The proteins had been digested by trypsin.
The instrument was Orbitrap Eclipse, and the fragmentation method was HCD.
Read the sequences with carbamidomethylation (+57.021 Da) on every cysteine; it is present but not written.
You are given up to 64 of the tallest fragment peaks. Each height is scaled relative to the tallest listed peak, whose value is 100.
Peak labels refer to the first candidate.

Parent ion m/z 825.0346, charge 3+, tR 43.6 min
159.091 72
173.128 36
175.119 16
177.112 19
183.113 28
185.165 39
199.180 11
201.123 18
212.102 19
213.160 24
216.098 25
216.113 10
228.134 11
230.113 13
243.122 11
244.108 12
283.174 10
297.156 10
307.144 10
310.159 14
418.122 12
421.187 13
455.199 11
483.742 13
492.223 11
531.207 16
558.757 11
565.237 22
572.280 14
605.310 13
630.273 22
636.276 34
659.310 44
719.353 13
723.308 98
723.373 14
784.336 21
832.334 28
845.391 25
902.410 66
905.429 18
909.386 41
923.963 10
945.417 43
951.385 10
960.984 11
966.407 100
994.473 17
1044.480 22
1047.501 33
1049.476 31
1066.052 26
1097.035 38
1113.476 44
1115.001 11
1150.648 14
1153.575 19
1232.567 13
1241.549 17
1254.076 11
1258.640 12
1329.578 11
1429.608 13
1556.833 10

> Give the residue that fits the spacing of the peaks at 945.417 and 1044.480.
The residue mass of valine (V) is 99.068, which matches the gap of 99.063.

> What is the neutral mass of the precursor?
Result 2472.082 Da; calc: (m/z − 1.00728) × 3.

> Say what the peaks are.
175.119 (y1+), 565.237 (y4+), 636.276 (y5+), 723.308 (y6+), 909.386 (y7+), 455.199 (y7++), 966.407 (y8+), 1113.476 (y9+), 1429.608 (y12+), 213.160 (b2+), 832.334 (b7+), 945.417 (b8+), 1044.480 (b9+), 1232.567 (b11+), 572.280 (y5-CH4SO+), 659.310 (y6-CH4SO+), 845.391 (y7-CH4SO+), 902.410 (y8-CH4SO+), 1049.476 (y9-CH4SO+), 185.165 (a2+), 173.128 (internal-VT-CO), 183.113 (internal-VT-H2O), 201.123 (internal-VT), 216.098 (internal-SQ), 216.113 (internal-GW-CO), 244.108 (internal-GW), 418.122 (internal-PCC), 531.207 (internal-PCCI), 630.273 (internal-PCCIV), 159.091 (imm W)

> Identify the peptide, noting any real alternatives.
{"LVDSPCCIVTSQFGWSANM(+15.99)ER": "99%"}
Likely also present: FSPNHSNPIIVSCGWDRTVKVWNLANCK, charge 4, m/z 825.66; its peaks: 307.144 (y2+), 421.187 (y3+), 492.223 (y4+), 605.310 (y5+), 719.353 (y6+), 784.336 (b7+), 905.429 (y7+), 994.473 (b9+)